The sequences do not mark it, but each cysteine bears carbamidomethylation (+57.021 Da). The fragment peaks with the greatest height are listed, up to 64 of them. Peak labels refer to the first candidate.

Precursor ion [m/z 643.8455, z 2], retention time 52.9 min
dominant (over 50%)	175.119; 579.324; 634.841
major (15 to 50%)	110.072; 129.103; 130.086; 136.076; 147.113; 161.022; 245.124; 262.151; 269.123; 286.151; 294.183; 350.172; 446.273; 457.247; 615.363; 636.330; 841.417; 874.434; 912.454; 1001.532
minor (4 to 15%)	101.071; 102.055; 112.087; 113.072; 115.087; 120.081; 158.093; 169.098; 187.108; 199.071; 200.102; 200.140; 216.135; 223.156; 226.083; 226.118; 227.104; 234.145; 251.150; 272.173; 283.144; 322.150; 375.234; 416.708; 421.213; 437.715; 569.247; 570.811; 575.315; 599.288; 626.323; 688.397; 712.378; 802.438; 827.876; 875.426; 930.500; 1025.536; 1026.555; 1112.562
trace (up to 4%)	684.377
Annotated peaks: 175.119 (y(1)) | 262.151 (y(2)) | 375.234 (y(3)) | 446.273 (y(4)) | 575.315 (y(5)) | 688.397 (y(6)) | 802.438 (y(7)) | 930.500 (y(8)) | 1001.532 (y(9)) | 579.324 (y(10)^2+) | 286.151 (b(2)) | 599.288 (b(5)) | 712.378 (b(6)) | 841.417 (b(7)) | 421.213 (b(7)^2+) | 912.454 (b(8)) | 1025.536 (b(9)) | 1112.562 (b(10)) | 158.093 (y(1)-17) | 245.124 (y(2)-17) | 570.811 (y(10)-17^2+) | 269.123 (b(2)-17) | 102.055 (a(1)) | 684.377 (a(6)) | 634.841 (prec-18^2+) | 200.102 (internal AQ) | 101.071 (immonium Q) | 112.087 (immonium R-17)
Assignment: ERAQNLEAISR, 0.99
Precursor error: +2.0 ppm; Bond coverage: 10 of 10; Species: Homo sapiens; Order not fixed by the main ion series: none

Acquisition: The origin of the sample is Homo sapiens. The sample: material: cell line; strain: OVISE. Digestion: trypsin. Fragmentation used: HCD.